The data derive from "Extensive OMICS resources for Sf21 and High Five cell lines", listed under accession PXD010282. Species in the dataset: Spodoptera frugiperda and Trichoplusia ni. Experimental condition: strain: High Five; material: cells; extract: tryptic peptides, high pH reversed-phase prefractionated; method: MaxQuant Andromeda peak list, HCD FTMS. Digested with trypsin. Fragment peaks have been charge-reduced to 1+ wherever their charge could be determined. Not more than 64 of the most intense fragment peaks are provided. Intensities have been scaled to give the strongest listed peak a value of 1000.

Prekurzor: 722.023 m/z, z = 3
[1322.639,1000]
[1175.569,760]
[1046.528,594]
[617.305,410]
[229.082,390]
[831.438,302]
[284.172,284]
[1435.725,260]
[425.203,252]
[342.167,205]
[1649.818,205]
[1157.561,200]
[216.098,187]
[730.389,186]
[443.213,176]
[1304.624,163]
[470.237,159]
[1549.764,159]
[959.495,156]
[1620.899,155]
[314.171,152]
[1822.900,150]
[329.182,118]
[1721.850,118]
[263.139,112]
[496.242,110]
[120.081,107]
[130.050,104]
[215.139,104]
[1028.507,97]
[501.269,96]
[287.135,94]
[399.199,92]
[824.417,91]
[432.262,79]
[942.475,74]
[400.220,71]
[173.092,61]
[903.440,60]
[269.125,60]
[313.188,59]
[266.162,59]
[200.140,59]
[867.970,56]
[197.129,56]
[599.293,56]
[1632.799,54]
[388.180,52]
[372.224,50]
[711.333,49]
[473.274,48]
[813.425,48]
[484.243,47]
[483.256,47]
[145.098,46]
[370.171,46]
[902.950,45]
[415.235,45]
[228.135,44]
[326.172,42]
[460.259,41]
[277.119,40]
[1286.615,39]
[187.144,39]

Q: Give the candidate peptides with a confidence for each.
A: [+42.0106]-GELTATNLFESQTIFADHK, probability 99%

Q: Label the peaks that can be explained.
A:
120.081 → imm(F)
145.098 → int. TA-CO
173.092 → int. TA
187.144 → int. LT-CO
197.129 → int. LT-H2O
200.140 → int. NL-CO
215.139 → int. LT
216.098 → int. TN
228.135 → int. NL
229.082 → b2
266.162 → y2-H2O
269.125 → int. ATN-H2O
277.119 → int. FE
284.172 → y2
287.135 → int. ATN
314.171 → a3
329.182 → int. TNL
342.167 → b3
399.199 → y3
400.220 → int. ATNL
425.203 → b4-H2O
443.213 → b4
470.237 → y4
496.242 → b5-H2O
599.293 → y5-H2O
617.305 → y5
711.333 → b7-H2O
730.389 → y6
813.425 → y7-H2O
824.417 → b8-H2O
831.438 → y7
902.950 → y16-H2O^2
903.440 → y16-NH3^2
942.475 → y8-NH3
959.495 → y8
1046.528 → y9
1157.561 → y10-H2O
1175.569 → y10
1304.624 → y11-H2O
1322.639 → y11
1435.725 → y12
1549.764 → y13
1632.799 → y14-H2O
1721.850 → y15
1822.900 → y16

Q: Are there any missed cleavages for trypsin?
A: The peptide contains none.